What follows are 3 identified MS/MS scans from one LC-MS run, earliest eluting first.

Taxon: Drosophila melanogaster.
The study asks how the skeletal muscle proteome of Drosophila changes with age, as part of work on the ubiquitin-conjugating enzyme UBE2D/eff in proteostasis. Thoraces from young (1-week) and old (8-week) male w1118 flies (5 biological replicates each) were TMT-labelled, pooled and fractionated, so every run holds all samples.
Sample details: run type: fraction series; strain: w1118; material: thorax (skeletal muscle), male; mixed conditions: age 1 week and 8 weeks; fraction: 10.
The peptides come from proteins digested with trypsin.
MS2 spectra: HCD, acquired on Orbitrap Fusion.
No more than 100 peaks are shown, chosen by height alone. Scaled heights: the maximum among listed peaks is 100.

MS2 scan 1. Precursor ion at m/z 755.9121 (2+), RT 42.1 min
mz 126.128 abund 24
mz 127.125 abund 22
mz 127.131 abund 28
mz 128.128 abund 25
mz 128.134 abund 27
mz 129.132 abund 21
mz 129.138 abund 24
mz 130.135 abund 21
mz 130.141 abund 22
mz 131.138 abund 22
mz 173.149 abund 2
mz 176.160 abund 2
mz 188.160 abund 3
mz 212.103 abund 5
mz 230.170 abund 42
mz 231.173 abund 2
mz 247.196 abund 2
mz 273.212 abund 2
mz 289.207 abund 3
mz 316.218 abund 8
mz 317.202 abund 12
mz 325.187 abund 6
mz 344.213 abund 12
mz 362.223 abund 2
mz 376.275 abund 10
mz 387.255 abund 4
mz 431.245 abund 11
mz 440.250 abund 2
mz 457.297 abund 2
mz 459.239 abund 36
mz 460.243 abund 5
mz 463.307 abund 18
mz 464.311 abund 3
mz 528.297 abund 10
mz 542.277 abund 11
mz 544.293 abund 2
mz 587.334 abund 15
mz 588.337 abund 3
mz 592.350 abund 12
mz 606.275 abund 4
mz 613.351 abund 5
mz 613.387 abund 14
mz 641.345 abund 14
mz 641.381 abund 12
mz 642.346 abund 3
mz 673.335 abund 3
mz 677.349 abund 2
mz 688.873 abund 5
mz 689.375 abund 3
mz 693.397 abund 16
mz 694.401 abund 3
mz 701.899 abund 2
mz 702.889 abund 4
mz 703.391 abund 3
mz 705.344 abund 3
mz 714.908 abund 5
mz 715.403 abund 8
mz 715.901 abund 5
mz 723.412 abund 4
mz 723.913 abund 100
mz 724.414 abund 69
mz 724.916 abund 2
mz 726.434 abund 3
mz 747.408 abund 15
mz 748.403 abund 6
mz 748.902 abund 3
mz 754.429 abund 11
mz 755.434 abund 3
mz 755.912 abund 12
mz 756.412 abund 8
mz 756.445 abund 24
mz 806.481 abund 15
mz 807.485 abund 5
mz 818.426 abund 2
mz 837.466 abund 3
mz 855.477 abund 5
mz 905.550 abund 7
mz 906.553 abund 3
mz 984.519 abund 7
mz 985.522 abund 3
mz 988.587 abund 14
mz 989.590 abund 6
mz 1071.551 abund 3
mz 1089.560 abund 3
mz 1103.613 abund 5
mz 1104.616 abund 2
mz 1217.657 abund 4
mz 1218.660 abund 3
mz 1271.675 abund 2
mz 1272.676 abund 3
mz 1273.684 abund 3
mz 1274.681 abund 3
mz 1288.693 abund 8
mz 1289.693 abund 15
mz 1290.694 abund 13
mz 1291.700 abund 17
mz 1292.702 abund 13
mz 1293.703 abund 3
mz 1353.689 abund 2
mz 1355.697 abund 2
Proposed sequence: (tmt)-NDM(ox)VLTESK(tmt)
Confidence in the match: 0.99
Calculated mass: 1509.8114 Da; Residues whose order the peaks leave open: none
Labelled peaks:
* 376.275 = y1 +K(tmt)
* 463.307 = y2 +S
* 592.350 = y3 +E
* 693.397 = y4 +T
* 806.481 = y5 +L
* 905.550 = y6 +V
* 344.213 = b1 +(tmt)-N
* 459.239 = b2 +D
* 606.275 = b3 +M(ox)
* 705.344 = b4 +V
* 818.426 = b5 +L
* 988.587 = y7-CH4SO
* 1103.613 = y8-CH4SO
* 542.277 = b3-CH4SO
* 641.345 = b4-CH4SO
* 754.429 = b5-CH4SO
* 855.477 = b6-CH4SO
* 984.519 = b7-CH4SO
* 1071.551 = b8-CH4SO
* 316.218 = a1
* 431.245 = a2
* 677.349 = a4
* 723.913 = precursor-CH4SO^2
* 755.912 = precursor^2
* 230.170 = intact tag
* 126.128 = reporter ion
* 127.125 = reporter ion
* 127.131 = reporter ion
* 128.128 = reporter ion
* 128.134 = reporter ion
* 129.132 = reporter ion
* 129.138 = reporter ion
* 130.135 = reporter ion
* 130.141 = reporter ion
* 131.138 = reporter ion
* 231.173 = intact tag isotope
* 460.243 = b2 isotope
* 464.311 = y2 isotope
* 642.346 = b4-CH4SO isotope
* 694.401 = y4 isotope
* 724.414 = precursor-CH4SO^2 isotope
* 724.916 = precursor-CH4SO^2 2nd isotope
* 755.434 = b5-CH4SO isotope
* 756.412 = precursor^2 isotope
* 807.485 = y5 isotope
* 906.553 = y6 isotope
* 985.522 = b7-CH4SO isotope
* 989.590 = y7-CH4SO isotope
* 1104.616 = y8-CH4SO isotope

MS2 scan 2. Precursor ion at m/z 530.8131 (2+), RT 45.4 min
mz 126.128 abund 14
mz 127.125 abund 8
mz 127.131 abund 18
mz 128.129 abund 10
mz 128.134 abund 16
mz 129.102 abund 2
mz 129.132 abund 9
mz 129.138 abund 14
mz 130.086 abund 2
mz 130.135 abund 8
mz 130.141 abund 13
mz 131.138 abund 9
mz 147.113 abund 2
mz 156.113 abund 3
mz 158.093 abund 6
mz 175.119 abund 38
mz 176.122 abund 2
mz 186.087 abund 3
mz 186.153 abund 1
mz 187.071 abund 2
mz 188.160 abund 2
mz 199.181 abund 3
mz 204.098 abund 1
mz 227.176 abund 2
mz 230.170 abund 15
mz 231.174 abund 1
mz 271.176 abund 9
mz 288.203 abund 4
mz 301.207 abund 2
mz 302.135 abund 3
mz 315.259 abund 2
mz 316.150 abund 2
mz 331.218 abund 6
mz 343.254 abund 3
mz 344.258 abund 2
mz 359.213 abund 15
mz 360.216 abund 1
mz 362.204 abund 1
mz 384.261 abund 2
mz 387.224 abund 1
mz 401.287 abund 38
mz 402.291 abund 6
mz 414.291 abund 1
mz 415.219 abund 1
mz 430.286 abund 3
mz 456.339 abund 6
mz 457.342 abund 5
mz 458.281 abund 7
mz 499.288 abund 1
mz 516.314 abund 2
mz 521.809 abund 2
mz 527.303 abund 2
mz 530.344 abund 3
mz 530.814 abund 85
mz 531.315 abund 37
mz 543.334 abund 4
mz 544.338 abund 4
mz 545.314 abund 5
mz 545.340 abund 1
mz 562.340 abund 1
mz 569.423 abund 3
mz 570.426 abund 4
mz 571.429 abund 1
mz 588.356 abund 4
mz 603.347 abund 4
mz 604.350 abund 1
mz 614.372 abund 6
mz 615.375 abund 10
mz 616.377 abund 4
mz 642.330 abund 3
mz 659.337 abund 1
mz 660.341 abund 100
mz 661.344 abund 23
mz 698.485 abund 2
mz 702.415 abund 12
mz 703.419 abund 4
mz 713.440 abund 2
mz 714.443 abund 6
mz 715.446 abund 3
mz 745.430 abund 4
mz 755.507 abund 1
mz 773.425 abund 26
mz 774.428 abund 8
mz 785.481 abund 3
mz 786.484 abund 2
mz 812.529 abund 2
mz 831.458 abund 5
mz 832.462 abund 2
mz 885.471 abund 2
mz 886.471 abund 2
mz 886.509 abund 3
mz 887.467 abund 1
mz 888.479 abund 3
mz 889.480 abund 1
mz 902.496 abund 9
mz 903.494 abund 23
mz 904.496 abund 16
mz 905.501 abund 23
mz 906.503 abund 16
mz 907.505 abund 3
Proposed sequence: (tmt)-EVSDIIR
Confidence in the match: 0.99
Calculated mass: 1059.6127 Da; Residues whose order the peaks leave open: none
Labelled peaks:
* 175.119 = y1 +R
* 288.203 = y2 +I
* 401.287 = y3 +I
* 516.314 = y4 +D
* 603.347 = y5 +S
* 702.415 = y6 +V
* 359.213 = b1 +(tmt)-E
* 458.281 = b2 +V
* 545.314 = b3 +S
* 660.341 = b4 +D
* 773.425 = b5 +I
* 886.509 = b6 +I
* 158.093 = y1-NH3
* 271.176 = y2-NH3
* 384.261 = y3-NH3
* 499.288 = y4-NH3
* 527.303 = b3-H2O
* 642.330 = b4-H2O
* 331.218 = a1
* 430.286 = a2
* 745.430 = a5
* 521.809 = precursor-H2O^2
* 530.814 = precursor^2
* 199.181 = int(II-CO)
* 227.176 = int(II)
* 302.135 = int(VSD)
* 316.150 = int(SDI)
* 415.219 = int(VSDI)
* 230.170 = intact tag
* 126.128 = reporter ion
* 127.125 = reporter ion
* 127.131 = reporter ion
* 128.129 = reporter ion
* 128.134 = reporter ion
* 129.132 = reporter ion
* 129.138 = reporter ion
* 130.135 = reporter ion
* 130.141 = reporter ion
* 131.138 = reporter ion
* 176.122 = y1 isotope
* 231.174 = intact tag isotope
* 360.216 = b1 isotope
* 402.291 = y3 isotope
* 531.315 = precursor^2 isotope
* 604.350 = y5 isotope
* 661.344 = b4 isotope
* 703.419 = y6 isotope
* 774.428 = b5 isotope

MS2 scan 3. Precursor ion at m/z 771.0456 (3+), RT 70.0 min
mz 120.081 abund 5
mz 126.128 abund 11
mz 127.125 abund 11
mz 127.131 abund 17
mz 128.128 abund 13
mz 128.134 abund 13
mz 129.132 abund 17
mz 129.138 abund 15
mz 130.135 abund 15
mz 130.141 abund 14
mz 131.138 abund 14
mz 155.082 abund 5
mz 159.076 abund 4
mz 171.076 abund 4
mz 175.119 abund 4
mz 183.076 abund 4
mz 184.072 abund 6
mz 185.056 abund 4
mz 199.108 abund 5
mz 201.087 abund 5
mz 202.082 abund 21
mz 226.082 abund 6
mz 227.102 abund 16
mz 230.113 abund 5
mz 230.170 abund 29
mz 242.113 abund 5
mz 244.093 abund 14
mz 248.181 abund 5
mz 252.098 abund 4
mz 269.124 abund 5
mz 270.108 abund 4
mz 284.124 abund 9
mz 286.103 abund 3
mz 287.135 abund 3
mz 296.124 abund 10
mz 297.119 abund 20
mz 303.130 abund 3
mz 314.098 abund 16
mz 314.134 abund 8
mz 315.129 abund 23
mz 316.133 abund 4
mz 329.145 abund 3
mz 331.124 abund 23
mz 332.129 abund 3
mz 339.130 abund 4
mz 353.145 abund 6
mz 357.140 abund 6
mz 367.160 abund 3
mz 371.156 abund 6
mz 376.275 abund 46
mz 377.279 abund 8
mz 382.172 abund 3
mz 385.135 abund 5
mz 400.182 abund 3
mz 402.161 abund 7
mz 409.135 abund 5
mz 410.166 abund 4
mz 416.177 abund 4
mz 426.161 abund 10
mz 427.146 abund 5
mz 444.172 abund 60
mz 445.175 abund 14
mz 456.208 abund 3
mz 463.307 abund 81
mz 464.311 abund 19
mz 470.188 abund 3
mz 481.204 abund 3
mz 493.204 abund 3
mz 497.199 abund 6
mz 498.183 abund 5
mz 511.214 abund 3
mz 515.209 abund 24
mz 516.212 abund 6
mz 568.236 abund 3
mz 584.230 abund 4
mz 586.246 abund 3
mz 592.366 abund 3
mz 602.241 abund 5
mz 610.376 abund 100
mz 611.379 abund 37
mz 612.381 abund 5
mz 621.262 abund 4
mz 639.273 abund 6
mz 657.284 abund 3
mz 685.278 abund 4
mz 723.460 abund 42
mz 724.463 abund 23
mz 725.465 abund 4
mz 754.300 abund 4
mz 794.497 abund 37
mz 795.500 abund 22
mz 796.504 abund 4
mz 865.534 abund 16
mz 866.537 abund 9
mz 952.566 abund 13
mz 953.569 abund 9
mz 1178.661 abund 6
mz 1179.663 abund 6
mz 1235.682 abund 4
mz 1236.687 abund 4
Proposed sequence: (ac)-ASNEASTSAAGSGPESAALFSK(tmt)
Confidence in the match: 0.99
Calculated mass: 2310.1178 Da; Residues whose order the peaks leave open: A1-S2, T7-S12, P14-E15
Labelled peaks:
* 376.275 = y1 +K(tmt)
* 463.307 = y2 +S
* 610.376 = y3 +F
* 723.460 = y4 +L
* 794.497 = y5 +A
* 865.534 = y6 +A
* 952.566 = y7 +S
* 1178.661 = y9 +PE
* 1235.682 = y10 +G
* 201.087 = b2 +(ac)-AS
* 315.129 = b3 +N
* 444.172 = b4 +E
* 515.209 = b5 +A
* 602.241 = b6 +S
* 592.366 = y3-H2O
* 183.076 = b2-H2O
* 297.119 = b3-H2O
* 426.161 = b4-H2O
* 427.146 = b4-NH3
* 497.199 = b5-H2O
* 498.183 = b5-NH3
* 584.230 = b6-H2O
* 685.278 = b7-H2O
* 287.135 = a3
* 416.177 = a4
* 155.082 = int(GP)
* 159.076 = int(AS)
* 184.072 = int(SN-H2O)
* 199.108 = int(PE-CO)
* 202.082 = int(SN)
* 226.082 = int(NE-H2O)
* 227.102 = int(PE)
* 230.113 = int(SAA)
* 242.113 = int(SGP)
* 244.093 = int(NE)
* 284.124 = int(GPE)
* 296.124 = int(PES-H2O)
* 314.134 = int(PES)
* 331.124 = int(SNE)
* 371.156 = int(SGPE)
* 402.161 = int(SNEA)
* 456.208 = int(PESAA)
* 120.081 = F immonium
* 230.170 = intact tag
* 126.128 = reporter ion
* 127.125 = reporter ion
* 127.131 = reporter ion
* 128.128 = reporter ion
* 128.134 = reporter ion
* 129.132 = reporter ion
* 129.138 = reporter ion
* 130.135 = reporter ion
* 130.141 = reporter ion
* 131.138 = reporter ion
* 316.133 = b3 isotope
* 332.129 = int(SNE) isotope
* 377.279 = y1 isotope
* 445.175 = b4 isotope
* 464.311 = y2 isotope
* 516.212 = b5 isotope
* 611.379 = y3 isotope
* 612.381 = y3 2nd isotope
* 724.463 = y4 isotope
* 725.465 = y4 2nd isotope
* 795.500 = y5 isotope
* 796.504 = y5 2nd isotope
* 866.537 = y6 isotope
* 953.569 = y7 isotope
* 1179.663 = y9 isotope
* 1236.687 = y10 isotope